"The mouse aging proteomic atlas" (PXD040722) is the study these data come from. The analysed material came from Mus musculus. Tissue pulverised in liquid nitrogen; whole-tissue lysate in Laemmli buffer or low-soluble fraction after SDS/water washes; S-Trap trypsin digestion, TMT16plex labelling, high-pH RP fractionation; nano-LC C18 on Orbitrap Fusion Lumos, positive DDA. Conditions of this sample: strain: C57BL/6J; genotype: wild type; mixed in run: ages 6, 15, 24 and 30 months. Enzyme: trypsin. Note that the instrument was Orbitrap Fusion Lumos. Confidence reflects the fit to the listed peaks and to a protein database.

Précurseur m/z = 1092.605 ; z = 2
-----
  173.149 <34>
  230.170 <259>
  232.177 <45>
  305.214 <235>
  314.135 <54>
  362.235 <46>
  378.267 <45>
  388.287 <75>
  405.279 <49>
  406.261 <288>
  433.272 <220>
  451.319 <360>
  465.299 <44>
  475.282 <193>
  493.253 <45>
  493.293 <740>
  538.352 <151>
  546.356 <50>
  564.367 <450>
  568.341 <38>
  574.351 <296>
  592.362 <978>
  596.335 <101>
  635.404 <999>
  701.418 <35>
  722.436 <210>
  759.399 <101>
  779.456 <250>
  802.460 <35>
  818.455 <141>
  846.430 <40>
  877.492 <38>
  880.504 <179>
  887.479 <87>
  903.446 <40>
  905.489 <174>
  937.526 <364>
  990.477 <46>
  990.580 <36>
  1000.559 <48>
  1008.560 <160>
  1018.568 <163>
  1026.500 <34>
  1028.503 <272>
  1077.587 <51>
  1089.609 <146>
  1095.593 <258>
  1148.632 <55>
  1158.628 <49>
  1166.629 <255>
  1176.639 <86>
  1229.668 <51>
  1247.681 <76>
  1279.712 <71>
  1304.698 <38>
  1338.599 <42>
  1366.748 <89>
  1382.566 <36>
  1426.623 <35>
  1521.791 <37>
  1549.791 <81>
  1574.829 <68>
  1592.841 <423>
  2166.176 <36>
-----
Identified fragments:
451.319  y1+
538.352  y2+
635.404  y3+
722.436  y4+
779.456  y5+
880.504  y6+
937.526  y7+
1008.560  y8+
1095.593  y9+
1166.629  y10+
1279.712  y11+
1366.748  y12+
1592.841  y14+
406.261  b1+
493.293  b2+
592.362  b3+
818.455  b5+
905.489  b6+
1018.568  b7+
1089.609  b8+
1176.639  b9+
1247.681  b10+
1304.698  b11+
1549.791  b14+
1077.587  y9-H2O+
1574.829  y14-H2O+
475.282  b2-H2O+
574.351  b3-H2O+
887.479  b6-H2O+
1000.559  b7-H2O+
1158.628  b9-H2O+
1229.668  b10-H2O+
378.267  a1+
465.299  a2+
564.367  a3+
877.492  a6+
990.580  a7+
314.135  internal-PES
305.214  whole tag
First choice: [TMTpro]-TSVPESIASAGTGSPSK[TMTpro]
Chance of being right: 99%
PTMs: a TMTpro tag on the N-terminus and a TMTpro tag on K17
Calculated monoisotopic mass: 2183.1931 Da
Explained intensity: 82%
Backbone bonds with an ion: 15 of 16
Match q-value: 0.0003
From protein: LIM and calponin homology domains-containing protein 1 (Limch1, Q3UH68)
Species: Mus musculus
Residues the ladder does not order: P4-E5